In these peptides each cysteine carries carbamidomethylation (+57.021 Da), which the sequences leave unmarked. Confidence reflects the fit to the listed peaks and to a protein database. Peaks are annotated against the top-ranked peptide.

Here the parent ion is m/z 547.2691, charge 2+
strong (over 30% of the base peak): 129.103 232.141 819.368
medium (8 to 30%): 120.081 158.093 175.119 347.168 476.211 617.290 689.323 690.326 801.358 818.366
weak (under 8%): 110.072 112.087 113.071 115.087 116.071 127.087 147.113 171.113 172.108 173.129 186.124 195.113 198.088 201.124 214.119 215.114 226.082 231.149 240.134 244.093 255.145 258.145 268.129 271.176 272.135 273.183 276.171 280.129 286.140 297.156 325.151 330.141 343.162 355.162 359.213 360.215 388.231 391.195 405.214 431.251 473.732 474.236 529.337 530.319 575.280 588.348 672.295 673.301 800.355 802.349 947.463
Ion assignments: 232.141 y2; 818.366 y7; 175.119 y1; 120.081 imm F; 689.323 y6; 158.093 y1-NH3; 347.168 y3; 476.211 y4; 276.171 b2; 575.280 y5; 800.355 y7-H2O; 240.134 int. KE-H2O; 405.214 b3; 258.145 int. KE; 215.114 y2-NH3; 244.093 int. EN; 325.151 int. ENV-H2O; 672.295 y6-NH3; 186.124 int. NV-CO; 112.087 imm R-NH3; 226.082 int. EN-H2O; 343.162 int. ENV; 214.119 int. NV; 330.141 y3-NH3; 473.732 y8++
Hits:
1. FKENVEDGR	0.99
Mods: none | Molecular formula: C46H72N14O17 | Monoisotopic mass: 1092.5200 Da | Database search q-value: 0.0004 | Protein: Dimethylaniline monooxygenase [N-oxide-forming] 2 (Fmo2, Q8K2I3) | Residues: 43-51 | Protein's organism: Mus musculus | Precursor neutral mass: 1092.524 Da

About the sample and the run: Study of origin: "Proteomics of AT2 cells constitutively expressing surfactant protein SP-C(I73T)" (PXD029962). The sample originates from Mus musculus. Proteomic comparison of isolated lung alveolar type 2 cells from postnatal day 21 mice. Mice carry the surfactant protein C I73T knock-in mutation, with or without AT2-specific Emc3 deletion, and are compared with controls. The aim is to see how Emc3 loss changes the proteome altered by the mutation. Sample conditions: strain: C57BL/6J; material: isolated lung alveolar type 2 cells; genotype: Sftpc I73T knock-in with Emc3 deletion in AT2 cells (I73T/CreERT;Emc3 flox/flox). Cleavage enzyme: trypsin. The instrument in this experiment was Q Exactive HF; ions were fragmented by HCD.